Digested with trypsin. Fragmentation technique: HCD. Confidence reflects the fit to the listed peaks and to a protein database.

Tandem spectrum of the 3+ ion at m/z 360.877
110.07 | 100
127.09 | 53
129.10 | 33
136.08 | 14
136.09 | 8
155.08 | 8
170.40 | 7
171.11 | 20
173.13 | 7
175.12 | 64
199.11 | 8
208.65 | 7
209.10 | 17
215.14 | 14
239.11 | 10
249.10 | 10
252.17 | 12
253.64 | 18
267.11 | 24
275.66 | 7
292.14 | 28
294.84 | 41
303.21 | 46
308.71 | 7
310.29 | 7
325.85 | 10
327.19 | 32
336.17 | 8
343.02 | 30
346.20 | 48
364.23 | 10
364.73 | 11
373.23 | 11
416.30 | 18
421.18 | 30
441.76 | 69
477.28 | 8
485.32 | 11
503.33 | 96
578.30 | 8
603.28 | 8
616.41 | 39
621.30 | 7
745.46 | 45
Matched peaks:
mz,ion
110.07,Imm-H
171.11,a2
175.12,y1
199.11,b2
208.65,y3^2
209.10,internal-AH
239.11,internal-HE-CO
249.10,internal-HE-H2O
252.17,y4^2
267.11,internal-HE
294.84,y7^3
303.21,y2
308.71,y5^2
336.17,b3
364.23,y6-H2O^2
373.23,y6^2
416.30,y3
441.76,y7^2
477.28,y8^2
485.32,y4-H2O
503.33,y4
578.30,b5
616.41,y5
745.46,y6
Call: (+26.02)-TAHEISLKR
Reliability: probable
Mods: an acetaldehyde adduct on the N-terminus
Calculated monoisotopic mass: 1079.6087 Da
Backbone bonds with an ion: 8 of 8
Order not fixed by the main ion series: none